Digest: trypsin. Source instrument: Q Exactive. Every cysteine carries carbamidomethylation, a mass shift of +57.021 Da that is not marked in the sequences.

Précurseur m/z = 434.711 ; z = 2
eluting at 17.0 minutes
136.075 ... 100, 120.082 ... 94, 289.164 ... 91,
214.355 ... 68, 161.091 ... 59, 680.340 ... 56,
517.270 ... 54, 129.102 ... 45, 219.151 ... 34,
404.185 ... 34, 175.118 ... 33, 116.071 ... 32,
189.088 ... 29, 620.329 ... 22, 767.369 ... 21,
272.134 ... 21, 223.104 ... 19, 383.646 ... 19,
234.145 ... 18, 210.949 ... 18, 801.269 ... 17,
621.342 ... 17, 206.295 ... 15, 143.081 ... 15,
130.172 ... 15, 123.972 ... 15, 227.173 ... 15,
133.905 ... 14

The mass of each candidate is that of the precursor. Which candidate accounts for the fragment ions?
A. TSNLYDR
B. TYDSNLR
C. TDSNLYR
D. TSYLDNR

Answer: D (TSYLDNR). Looking at matched b and y ions, we get 4 for A, 2 for B, 2 for C and 7 for D.

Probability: 99%
Ion assignments: y(1) 175.118 | y(2) 289.164 | y(3) 404.185 | y(4) 517.270 | y(5) 680.340 | y(6) 767.369 | b(2) 189.088 | y(2)-NH3 272.134 | a(2) 161.091 | imm Y 136.075